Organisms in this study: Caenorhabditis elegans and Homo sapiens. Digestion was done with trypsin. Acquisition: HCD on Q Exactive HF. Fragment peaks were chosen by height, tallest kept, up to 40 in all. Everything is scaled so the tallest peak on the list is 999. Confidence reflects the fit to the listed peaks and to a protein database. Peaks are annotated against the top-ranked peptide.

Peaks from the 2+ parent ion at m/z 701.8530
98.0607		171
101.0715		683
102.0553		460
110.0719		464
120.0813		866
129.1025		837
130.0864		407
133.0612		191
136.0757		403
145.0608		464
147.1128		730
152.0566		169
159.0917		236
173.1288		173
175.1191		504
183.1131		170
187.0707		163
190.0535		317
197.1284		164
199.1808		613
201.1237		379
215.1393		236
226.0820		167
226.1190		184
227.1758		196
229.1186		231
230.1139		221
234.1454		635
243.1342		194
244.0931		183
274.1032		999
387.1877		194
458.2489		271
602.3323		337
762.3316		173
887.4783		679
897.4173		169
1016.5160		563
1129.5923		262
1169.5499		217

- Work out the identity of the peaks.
  m/z 274.1032: b3
m/z 129.1025: y1-H2O
m/z 147.1128: y1
m/z 887.4783: y7
m/z 234.1454: y2
m/z 1016.5160: y8
m/z 145.0608: b2
m/z 102.0553: imm(E)
m/z 130.0864: y1-NH3
m/z 602.3323: y5
m/z 1129.5923: y9
m/z 159.0917: imm(W)
m/z 1169.5499: b10
m/z 387.1877: b4

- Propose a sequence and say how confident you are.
  SGELEWVRPDSK
ID confidence: high, 99%

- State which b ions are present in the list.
  b2, b3, b4 and b10.

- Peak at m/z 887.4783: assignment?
  You are looking at y7 at m/z 887.4783, which corresponds to the last 7 residues (WVRPDSK), charge 1+.

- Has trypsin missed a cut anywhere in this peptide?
  No missed cleavages.

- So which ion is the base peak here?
  It is b3 at m/z 274.1032: the first 3 residues (SGE), charge 1+.